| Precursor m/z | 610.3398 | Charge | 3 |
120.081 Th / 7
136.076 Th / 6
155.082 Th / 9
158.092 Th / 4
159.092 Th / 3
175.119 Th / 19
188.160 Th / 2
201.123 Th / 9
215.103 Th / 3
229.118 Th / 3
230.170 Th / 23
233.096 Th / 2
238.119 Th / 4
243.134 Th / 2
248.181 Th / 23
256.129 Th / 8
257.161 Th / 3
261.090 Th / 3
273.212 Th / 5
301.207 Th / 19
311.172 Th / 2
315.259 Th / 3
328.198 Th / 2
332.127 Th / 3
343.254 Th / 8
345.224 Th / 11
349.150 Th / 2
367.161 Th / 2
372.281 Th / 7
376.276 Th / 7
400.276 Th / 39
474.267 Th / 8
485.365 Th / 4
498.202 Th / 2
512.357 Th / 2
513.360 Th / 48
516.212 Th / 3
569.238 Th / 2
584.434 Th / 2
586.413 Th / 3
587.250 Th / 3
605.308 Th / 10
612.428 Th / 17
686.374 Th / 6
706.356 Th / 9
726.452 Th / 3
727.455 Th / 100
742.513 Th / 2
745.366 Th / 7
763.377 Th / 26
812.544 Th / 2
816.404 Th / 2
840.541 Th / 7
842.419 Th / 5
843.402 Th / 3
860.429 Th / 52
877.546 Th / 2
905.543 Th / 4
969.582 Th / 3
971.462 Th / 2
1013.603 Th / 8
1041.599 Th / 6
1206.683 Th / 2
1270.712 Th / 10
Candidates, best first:
- [TMT6plex]-AVLVDLEPGTMEAVR, probability 0.99
Elemental formula: C77[13C]4H138N19[15N]O25S
Calculated mass: 1827.9967 Da
Precursor mass error: +0.5 ppm
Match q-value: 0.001
Precursor neutral mass: 1827.998 Da
Labelled peaks: 175.119: y1; 345.224: y3; 474.267: y4; 605.308: y5; 706.356: y6; 763.377: y7; 860.429: y8; 301.207: b1; 400.276: b2; 513.360: b3; 612.428: b4; 727.455: b5; 840.541: b6; 969.582: b7; 158.092: y1-NH3; 257.161: y2-NH3; 328.198: y3-NH3; 745.366: y7-H2O; 842.419: y8-H2O; 843.402: y8-NH3; 971.462: y9-H2O; 1206.683: b10-H2O; 273.212: a1; 372.281: a2; 485.365: a3; 584.434: a4; 812.544: a6; 155.082: internal PG; 201.123: internal DL-CO; 215.103: internal VD; 229.118: internal DL; 233.096: internal TM; 238.119: internal PGT-H2O; 243.134: internal LE; 256.129: internal PGT; 261.090: internal ME; 332.127: internal MEA; 516.212: internal PGTME; 587.250: internal PGTMEA; 230.170: intact tag

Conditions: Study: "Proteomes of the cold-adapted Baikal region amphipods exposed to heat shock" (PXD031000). Conditions of this sample: organism: Eulimnogammarus cyaneus; material: whole body; mixed conditions: heat shock (24.6 °C, 24 h), control 6 °C before and after exposition, pooled reference. Peptides were generated by digestion with trypsin. Measured on Q Exactive. The peak lists were processed by MaxQuant, which moves fragments of known charge to their 1+ m/z.